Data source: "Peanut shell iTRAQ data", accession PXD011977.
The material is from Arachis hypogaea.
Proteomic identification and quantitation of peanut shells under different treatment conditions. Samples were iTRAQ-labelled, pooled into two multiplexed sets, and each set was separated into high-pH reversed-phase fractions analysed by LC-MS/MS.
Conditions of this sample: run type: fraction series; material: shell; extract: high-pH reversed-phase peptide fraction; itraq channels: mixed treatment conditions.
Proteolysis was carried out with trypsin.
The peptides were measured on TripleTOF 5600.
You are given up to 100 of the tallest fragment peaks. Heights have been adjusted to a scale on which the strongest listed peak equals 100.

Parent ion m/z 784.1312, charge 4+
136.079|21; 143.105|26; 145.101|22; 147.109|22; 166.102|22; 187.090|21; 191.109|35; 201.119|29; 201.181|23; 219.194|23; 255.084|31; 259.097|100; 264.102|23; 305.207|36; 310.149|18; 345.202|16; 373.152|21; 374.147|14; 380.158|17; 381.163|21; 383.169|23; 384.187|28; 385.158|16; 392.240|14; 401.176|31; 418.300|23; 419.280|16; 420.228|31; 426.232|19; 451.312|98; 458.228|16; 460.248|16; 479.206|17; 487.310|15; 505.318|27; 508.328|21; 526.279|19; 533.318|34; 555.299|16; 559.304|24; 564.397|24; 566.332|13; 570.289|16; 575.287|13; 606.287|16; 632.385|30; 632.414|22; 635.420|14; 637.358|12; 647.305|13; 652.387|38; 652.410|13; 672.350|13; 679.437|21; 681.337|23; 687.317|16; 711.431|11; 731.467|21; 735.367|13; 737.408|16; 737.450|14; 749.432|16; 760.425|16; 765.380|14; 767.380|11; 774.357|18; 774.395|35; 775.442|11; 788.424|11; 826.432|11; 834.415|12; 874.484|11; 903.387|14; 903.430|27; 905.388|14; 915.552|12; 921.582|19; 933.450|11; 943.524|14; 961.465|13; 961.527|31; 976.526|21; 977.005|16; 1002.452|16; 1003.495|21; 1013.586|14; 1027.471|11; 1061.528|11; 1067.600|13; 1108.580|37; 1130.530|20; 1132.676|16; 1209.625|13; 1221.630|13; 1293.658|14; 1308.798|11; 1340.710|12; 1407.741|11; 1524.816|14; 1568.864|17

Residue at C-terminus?
Arginine (R).

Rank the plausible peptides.
(itraq8)-SLFPPDFLFGVGTSAYQVEGAADIDGR
Conf.: 99%

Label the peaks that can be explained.
460.248 (y4), 575.287 (y5 +D), 774.357 (y8 +GAA), 903.430 (y9 +E), 1002.452 (y10 +V), 1130.530 (y11 +Q), 1293.658 (y12 +Y), 647.305 (y12(2+)), 392.240 (b1 +(itraq8)-S), 505.318 (b2 +L), 652.387 (b3 +F), 749.432 (b4 +P), 961.527 (b6 +PD), 1108.580 (b7 +F), 1221.630 (b8 +L), 1524.816 (b11 +FGV), 487.310 (b2-H2O), 731.467 (b4-H2O), 943.524 (b6-H2O), 1407.741 (b10-H2O), 305.207 (cleaved tag)

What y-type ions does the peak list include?
y4, y5, y8, y9, y10, y11 and y12.